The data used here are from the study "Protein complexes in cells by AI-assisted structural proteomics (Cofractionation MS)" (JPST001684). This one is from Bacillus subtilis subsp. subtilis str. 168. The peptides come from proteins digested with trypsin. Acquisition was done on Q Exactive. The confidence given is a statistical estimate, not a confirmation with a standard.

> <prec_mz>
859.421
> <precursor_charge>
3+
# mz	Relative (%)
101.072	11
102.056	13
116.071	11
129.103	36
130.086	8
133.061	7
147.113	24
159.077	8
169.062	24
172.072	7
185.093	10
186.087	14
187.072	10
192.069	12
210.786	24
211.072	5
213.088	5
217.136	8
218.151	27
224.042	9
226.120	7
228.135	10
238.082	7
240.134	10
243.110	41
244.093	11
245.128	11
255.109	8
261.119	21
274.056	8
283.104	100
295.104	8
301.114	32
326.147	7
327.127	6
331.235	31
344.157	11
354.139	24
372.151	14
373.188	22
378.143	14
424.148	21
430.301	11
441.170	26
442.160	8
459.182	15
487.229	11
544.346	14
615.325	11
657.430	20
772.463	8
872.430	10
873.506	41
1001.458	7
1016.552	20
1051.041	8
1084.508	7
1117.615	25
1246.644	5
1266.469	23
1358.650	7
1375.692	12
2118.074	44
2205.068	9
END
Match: EGNASPFQNKQEETE[Methyl]TDLNVLAK
Est. probability: 90%
Alternatives: -
Mods: methylation on E15; Explained intensity: 76%; Cleavages seen: 16 of 22; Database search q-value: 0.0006; From protein: Uncharacterized protein YjoA (yjoA, O34334); Location: 61-83; Precursor neutral mass: 2575.241 Da
Interpreted peaks: b3-18 at 283.104; y18 at 2118.074; y8 at 873.506; internal-QN at 243.110; y1-18 at 129.103; b3 at 301.114; y3 at 331.235; y2 at 218.151; b5-18 at 441.170; y10 at 1117.615; y1 at 147.113; b4-18 at 354.139; b2-18 at 169.062; internal-PFQ at 373.188; y9 at 1016.552; y6 at 657.430; b5 at 459.182; b4 at 372.151; y5 at 544.346; internal-NA at 186.087; a1 at 102.056; y12 at 1375.692; immonium Q at 101.072; internal-PF at 245.128; y11-17^2 at 615.325; y4 at 430.301; a4 at 344.157; internal-PFQN at 487.229; internal-SP at 185.093; b2 at 187.072; internal-LN at 228.135; y19 at 2205.068; y7 at 772.463; y1-17 at 130.086; a2 at 159.077; internal-PF-28 at 217.136; b5-17 at 442.160; y18-17^2 at 1051.041; internal-GN at 172.072; y12-17 at 1358.650; y11 at 1246.644